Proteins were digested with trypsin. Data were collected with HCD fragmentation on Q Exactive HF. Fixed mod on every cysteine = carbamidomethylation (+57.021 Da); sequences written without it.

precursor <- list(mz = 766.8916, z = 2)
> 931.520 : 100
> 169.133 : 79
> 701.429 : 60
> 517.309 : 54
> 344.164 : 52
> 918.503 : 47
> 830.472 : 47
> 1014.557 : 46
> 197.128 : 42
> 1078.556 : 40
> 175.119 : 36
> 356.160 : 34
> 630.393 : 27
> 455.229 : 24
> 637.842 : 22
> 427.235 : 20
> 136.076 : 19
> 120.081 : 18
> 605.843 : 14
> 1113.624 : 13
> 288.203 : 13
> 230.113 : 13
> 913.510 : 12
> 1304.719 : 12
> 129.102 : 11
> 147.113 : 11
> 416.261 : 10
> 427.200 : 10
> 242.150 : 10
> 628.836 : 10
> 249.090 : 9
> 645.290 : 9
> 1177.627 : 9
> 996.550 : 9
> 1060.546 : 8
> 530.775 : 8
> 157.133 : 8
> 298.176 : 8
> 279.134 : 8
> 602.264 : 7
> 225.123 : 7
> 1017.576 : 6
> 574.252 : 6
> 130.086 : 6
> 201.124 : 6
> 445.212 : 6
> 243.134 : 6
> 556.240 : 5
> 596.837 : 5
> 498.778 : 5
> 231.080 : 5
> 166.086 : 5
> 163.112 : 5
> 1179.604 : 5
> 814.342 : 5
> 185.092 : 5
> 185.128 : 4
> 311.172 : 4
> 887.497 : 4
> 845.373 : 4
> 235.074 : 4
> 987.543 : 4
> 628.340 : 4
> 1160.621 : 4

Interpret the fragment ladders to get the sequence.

Precursor: m/z 766.8916; charge: 2+; neutral mass: 1531.769 Da.

y ions read from the C-terminal end; the starting point is water plus a proton (19.018):
y1 175.119: +156.101 = R
y2 288.203: +113.084 = L/I
y3 416.261: +128.058 = Q
y4 517.309: +101.048 = T
y5 630.393: +113.084 = L/I
y6 701.429: +71.036 = A
y7 830.472: +129.043 = E
y8 931.520: +101.048 = T
y9 1078.556: +147.036 = M(+15.99)
y10 1177.627: +99.071 = V
End of the y ladder to MH+: 355.15 = residues not identified by this step

b series from the N-terminal end, starting value H+ (1.007):
b 356.160: +355.153 = residues not identified by this step
b 455.229: +99.069 = V
b 602.264: +147.035 = M(+15.99)

Result: [355.153]VM[Oxidation]TEALTQLR, incomplete where a mass is shown. L is written for L/I.

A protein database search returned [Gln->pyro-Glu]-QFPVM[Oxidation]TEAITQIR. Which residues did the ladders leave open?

[Gln->pyro-Glu]-QFP accounts for the 355.153 gap (calc. 355.153).
The whole peptide comes to 1531.770 Da, against 1531.769 measured.

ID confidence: almost certain, 99%
Fragment annotation: 175.119 (y1); 288.203 (y2); 416.261 (y3); 517.309 (y4); 630.393 (y5); 701.429 (y6); 830.472 (y7); 931.520 (y8); 1078.556 (y9); 1177.627 (y10); 637.842 (y11^2); 356.160 (b3); 455.229 (b4); 602.264 (b5); 913.510 (y8-H2O); 1014.557 (y9-CH4SO); 1060.546 (y9-H2O); 530.775 (y9-H2O^2); 1113.624 (y10-CH4SO); 605.843 (y11-CH4SO^2); 628.836 (y11-H2O^2); 814.342 (b7-H2O); 427.235 (a4); 157.133 (internal-AI-CO); 169.133 (internal-PV-CO); 185.128 (internal-AI); 197.128 (internal-PV); 230.113 (internal-TQ); 231.080 (internal-M[Oxidation]T-H2O); 242.150 (internal-QI); 249.090 (internal-M[Oxidation]T); 344.164 (internal-PVM[Oxidation]); 445.212 (internal-PVM[Oxidation]T); 574.252 (internal-PVM[Oxidation]TE); 645.290 (internal-PVM[Oxidation]TEA); 120.081 (imm F)